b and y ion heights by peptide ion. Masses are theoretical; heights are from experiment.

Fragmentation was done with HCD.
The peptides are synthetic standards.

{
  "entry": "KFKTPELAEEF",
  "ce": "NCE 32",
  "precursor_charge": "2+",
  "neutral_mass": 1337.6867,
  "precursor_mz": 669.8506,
  "msms": [[166.0863, 100, "y1"], [276.1707, 18, "b2"], [295.1288, 11, "y2"], [404.2656, 18, "b3"], [422.7500, 8, "b7^2+"], [424.1714, 6, "y3"], [458.2686, 14, "b8^2+"], [505.3133, 16, "b4"], [522.7899, 19, "b9^2+"], [587.3112, 24, "b10^2+"], [731.4086, 16, "b6"], [834.3880, 18, "y7"], [844.4927, 30, "b7"], [915.5298, 38, "b8"], [1044.5724, 54, "b9"], [1063.5306, 10, "y9"], [1173.6150, 21, "b10"], [1210.5990, 11, "y10"]]
}

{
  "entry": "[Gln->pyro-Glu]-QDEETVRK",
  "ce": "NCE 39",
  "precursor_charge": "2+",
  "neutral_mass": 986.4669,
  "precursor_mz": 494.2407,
  "msms": [[147.1128, 26, "y1"], [227.0663, 45, "b2"], [303.2139, 51, "y2"], [356.1089, 30, "b3"], [381.2112, 10, "y6^2+"], [402.2823, 50, "y3"], [438.7247, 14, "y7^2+"], [503.3300, 100, "y4"], [632.3726, 86, "y5"], [761.4152, 20, "y6"]]
}

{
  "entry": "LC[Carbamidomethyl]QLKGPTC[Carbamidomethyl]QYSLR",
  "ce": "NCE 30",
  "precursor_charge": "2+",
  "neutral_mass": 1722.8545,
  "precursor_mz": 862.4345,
  "msms": [[175.1190, 5, "y1"], [274.1220, 17, "b2"], [288.2030, 1, "y2"], [375.2350, 3, "y3"], [402.1806, 42, "b3"], [515.2646, 16, "b4"], [538.2984, 2, "y4"], [605.3058, 12, "y10^2+"], [643.3596, 3, "b5"], [661.8479, 5, "y11^2+"], [666.3569, 2, "y5"], [700.3810, 9, "b6"], [725.8772, 8, "y12^2+"], [805.8925, 14, "y13^2+"], [826.3876, 3, "y6"], [1024.4880, 26, "y8"], [1081.5095, 100, "y9"], [1209.6045, 27, "y10"], [1322.6885, 8, "y11"], [1450.7471, 4, "y12"]]
}

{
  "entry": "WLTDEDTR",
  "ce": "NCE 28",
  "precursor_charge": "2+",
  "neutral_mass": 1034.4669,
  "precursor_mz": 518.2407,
  "msms": [[175.1190, 2, "y1"], [276.1666, 32, "y2"], [300.1707, 17, "b2"], [391.1936, 5, "y3"], [401.2183, 3, "b3"], [520.2361, 11, "y4"], [635.2631, 14, "y5"], [736.3108, 100, "y6"], [849.3948, 23, "y7"]]
}

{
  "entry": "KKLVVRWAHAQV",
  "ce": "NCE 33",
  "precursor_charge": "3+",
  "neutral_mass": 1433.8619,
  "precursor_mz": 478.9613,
  "msms": [[118.0863, 17, "y1"], [129.1022, 100, "b2^2+"], [159.0946, 2, "imm W"], [246.1448, 16, "y2"], [257.1972, 8, "b2"], [317.1819, 6, "y3"], [370.2813, 3, "b3"], [454.2408, 6, "y4"], [483.7670, 2, "y8^2+"], [491.3214, 13, "b8^2+"], [525.2780, 4, "y5"], [533.3013, 7, "y9^2+"], [559.8509, 67, "b9^2+"], [589.8433, 33, "y10^2+"], [595.3694, 90, "b10^2+"], [653.8907, 30, "y11^2+"], [659.3987, 13, "b11^2+"], [711.3573, 2, "y6"], [867.4584, 2, "y7"], [966.5268, 2, "y8"], [981.6356, 2, "b8"], [1065.5952, 3, "y9"]]
}

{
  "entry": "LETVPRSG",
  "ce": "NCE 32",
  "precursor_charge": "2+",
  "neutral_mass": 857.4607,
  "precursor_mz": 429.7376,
  "msms": [[208.6162, 2, "y4^2+"], [243.1339, 22, "b2"], [319.1725, 2, "y3"], [344.1816, 5, "b3"], [416.2252, 55, "y4"], [515.2936, 14, "y5"], [616.3413, 100, "y6"], [745.3839, 25, "y7"]]
}

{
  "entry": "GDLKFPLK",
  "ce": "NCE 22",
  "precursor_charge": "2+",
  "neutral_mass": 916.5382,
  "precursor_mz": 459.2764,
  "msms": [[147.1128, 22, "y1"], [173.0557, 4, "b2"], [260.1969, 2, "y2"], [286.1397, 3, "b3"], [316.7101, 2, "y5^2+"], [329.6816, 3, "b6^2+"], [357.2496, 12, "y3"], [373.2522, 100, "y6^2+"], [414.2347, 4, "b4"], [430.7657, 7, "y7^2+"], [504.3181, 25, "y4"], [561.3031, 11, "b5"], [632.4130, 18, "y5"], [658.3559, 4, "b6"], [745.4971, 8, "y6"], [771.4399, 29, "b7"]]
}

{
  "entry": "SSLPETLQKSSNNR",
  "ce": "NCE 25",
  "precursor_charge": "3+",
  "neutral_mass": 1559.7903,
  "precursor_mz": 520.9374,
  "msms": [[175.0713, 4, "b2"], [288.1554, 1, "b3"], [524.2807, 3, "y9^2+"], [577.2689, 2, "y5"], [588.8020, 3, "y10^2+"], [637.3284, 100, "y11^2+"], [693.8704, 12, "y12^2+"], [705.3638, 1, "y6"], [737.3864, 2, "y13^2+"]]
}